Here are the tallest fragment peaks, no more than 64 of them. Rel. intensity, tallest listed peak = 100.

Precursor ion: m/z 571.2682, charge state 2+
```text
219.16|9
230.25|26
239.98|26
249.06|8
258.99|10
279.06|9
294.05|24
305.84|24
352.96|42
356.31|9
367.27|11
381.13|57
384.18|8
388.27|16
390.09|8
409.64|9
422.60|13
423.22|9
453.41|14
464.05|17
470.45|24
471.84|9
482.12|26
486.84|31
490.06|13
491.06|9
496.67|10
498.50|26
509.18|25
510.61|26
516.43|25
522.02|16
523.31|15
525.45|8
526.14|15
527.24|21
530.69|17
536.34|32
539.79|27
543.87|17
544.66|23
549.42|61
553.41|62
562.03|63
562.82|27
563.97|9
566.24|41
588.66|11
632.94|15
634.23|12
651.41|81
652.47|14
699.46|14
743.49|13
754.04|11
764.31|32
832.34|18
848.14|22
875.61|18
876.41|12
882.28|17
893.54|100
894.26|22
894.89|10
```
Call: TM[+15.9949]ELAAQSM[+15.9949]K, probability 0.99
Elemental formula: C45H80N12O18S2 | Monoisotopic mass: 1140.5155 Da | Explained intensity: 25% | Backbone bonds with an ion: 6 of 9 | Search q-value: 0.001 | Observed mass: 1140.522 Da | Residues the ladder does not order: T1-M2, M9-K10
Fragment assignments:
893.54,y8
651.41,y6
381.13,y3
764.31,y7
509.18,y4
294.05,y2
848.14,b8
652.47,y6 isotope
249.06,b2

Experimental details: Source species: Homo sapiens. Experimental condition: strain: RERF-LC-KJ; material: cells; health: lung adenocarcinoma. Protease for the digest: trypsin. Precursors were fragmented using CID; instrument: LTQ Orbitrap. MS2 resolution: low (0.5 m/z tolerance).